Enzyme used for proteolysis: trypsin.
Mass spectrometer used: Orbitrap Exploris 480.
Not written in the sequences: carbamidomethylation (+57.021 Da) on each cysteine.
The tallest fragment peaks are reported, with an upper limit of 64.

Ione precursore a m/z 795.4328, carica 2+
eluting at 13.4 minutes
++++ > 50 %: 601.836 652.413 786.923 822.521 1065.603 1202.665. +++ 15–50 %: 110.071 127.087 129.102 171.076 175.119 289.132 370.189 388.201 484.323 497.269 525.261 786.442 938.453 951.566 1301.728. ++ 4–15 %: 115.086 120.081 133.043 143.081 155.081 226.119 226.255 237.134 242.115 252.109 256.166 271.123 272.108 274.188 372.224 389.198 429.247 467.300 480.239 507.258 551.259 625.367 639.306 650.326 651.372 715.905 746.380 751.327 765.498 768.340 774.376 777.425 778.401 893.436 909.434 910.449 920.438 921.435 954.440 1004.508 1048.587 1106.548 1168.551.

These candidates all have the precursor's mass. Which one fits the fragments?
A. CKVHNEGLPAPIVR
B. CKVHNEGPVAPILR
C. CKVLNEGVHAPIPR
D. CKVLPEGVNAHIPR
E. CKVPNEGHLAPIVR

A, that is, CKVHNEGLPAPIVR. Matched b and y ions: 19 for A, 14 for B, 7 for C, 7 for D and 10 for E.

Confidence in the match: confident
Ions assigned:
mz,ion
1065.60,y10
1202.67,y11
652.41,y6
822.52,y8
601.84,y11^2
786.92,p-NH3^2
951.57,y9
388.20,b3
175.12,y1
289.13,b2
1301.73,y12
938.45,b8
110.07,H immonium
525.26,b4
370.19,b3-H2O
484.32,y4
497.27,a4
768.34,b6
651.37,y12^2
271.12,b2-H2O
272.11,b2-NH3
252.11,internal HN
237.13,internal VH
921.44,b8-NH3
1048.59,y10-NH3
1106.55,b10
765.50,y7
639.31,b5
133.04,a1
650.33,b12-NH3^2
507.26,b4-H2O
467.30,y4-NH3
920.44,b8-H2O
274.19,y2
751.33,b6-NH3